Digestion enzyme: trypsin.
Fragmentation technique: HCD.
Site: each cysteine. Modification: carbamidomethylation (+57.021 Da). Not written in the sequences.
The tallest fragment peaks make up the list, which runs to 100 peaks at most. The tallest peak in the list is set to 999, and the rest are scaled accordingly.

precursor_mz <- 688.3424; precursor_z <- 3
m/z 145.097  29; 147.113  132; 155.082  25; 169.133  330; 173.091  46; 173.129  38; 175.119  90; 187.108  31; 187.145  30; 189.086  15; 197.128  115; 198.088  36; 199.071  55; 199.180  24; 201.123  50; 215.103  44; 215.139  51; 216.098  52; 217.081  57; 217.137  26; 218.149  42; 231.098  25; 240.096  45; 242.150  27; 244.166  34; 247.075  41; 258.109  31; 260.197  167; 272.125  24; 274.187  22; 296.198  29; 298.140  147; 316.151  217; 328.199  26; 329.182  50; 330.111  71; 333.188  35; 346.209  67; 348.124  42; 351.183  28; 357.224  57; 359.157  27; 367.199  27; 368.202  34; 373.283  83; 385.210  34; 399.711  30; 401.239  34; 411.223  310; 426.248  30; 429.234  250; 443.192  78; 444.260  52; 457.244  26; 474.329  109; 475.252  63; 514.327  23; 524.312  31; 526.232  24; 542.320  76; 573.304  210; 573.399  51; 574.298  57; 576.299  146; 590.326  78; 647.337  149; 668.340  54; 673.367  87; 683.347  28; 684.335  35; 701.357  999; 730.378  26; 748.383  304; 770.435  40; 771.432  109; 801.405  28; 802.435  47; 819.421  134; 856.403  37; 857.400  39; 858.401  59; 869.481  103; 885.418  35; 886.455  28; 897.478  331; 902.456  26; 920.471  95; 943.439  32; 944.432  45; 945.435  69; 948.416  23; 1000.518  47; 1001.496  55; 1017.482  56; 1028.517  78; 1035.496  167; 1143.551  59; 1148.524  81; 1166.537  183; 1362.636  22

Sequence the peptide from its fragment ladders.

Precursor neutral mass is 2062.005 Da (m/z 688.3424, charge state 3+).

y series | from C-terminus | start H2O + H+ (19.018):
y1 147.113: +128.095 = K
y2 218.149: +71.036 = A
y3 346.209: +128.060 = Q
y4 475.252: +129.043 = E
y5 576.299: +101.047 = T
y6 647.337: +71.038 = A
y7 748.383: +101.046 = T
y8 819.421: +71.038 = A
y9 920.471: +101.050 = T
y10 1035.496: +115.025 = D
y11 1166.537: +131.041 = M
Delta mass, final y ion to intact peptide (MH+): 896.48 = a stretch that the mass alone does not identify

Starting from a proton (1.007), the b series reads from the N-terminus:
b 357.224: +356.217 = a stretch that the mass alone does not identify
b 444.260: +87.036 = S
b 573.304: +129.044 = E
b 701.357: +128.053 = Q
b 897.478: +196.121 = a gap (could be P + V, in either order)
b 1028.517: +131.039 = M
b 1143.551: +115.034 = D

So far the sequence reads <gap 356.217>SEQ<gap 196.121>MDTATATEQAK, with masses in place of the unread parts.

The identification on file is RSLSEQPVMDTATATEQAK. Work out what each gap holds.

RSL weighs 356.217, for the gap of 356.217.
PV weighs 196.121, for the gap of 196.121.
Total: 2062.000 Da calculated, 2062.005 Da from the precursor.

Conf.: high
Assigned peaks: y1 at 147.113 | y2 at 218.149 | y3 at 346.209 | y4 at 475.252 | y5 at 576.299 | y6 at 647.337 | y7 at 748.383 | y8 at 819.421 | y9 at 920.471 | y10 at 1035.496 | y11 at 1166.537 | b3 at 357.224 | b4 at 444.260 | b5 at 573.304 | b6 at 701.357 | b6 2+ at 351.183 | b7 2+ at 399.711 | b8 at 897.478 | b9 at 1028.517 | b10 at 1143.551 | y2-NH3 at 201.123 | y3-H2O at 328.199 | y3-NH3 at 329.182 | y4-H2O at 457.244 | y7-H2O at 730.378 | y8-H2O at 801.405 | y9-H2O at 902.456 | y10-H2O at 1017.482 | y11-H2O at 1148.524 | y18-NH3 2+ at 945.435 | b4-H2O at 426.248 | b6-H2O at 683.347 | b6-NH3 at 684.335 | a6 at 673.367 | a8 at 869.481 | a9 at 1000.518 | int. TA-CO at 145.097 | int. TA-H2O at 155.082 | int. PV-CO at 169.133 | int. TA at 173.091 | int. SE-CO at 189.086 | int. PV at 197.128 | int. SE-H2O at 199.071 | int. SE at 217.081 | int. TE at 231.098 | int. EQ-H2O at 240.096 | int. MD at 247.075 | int. EQ at 258.109 | int. MDT-H2O at 330.111 | int. MDT at 348.124 | int. TEQ at 359.157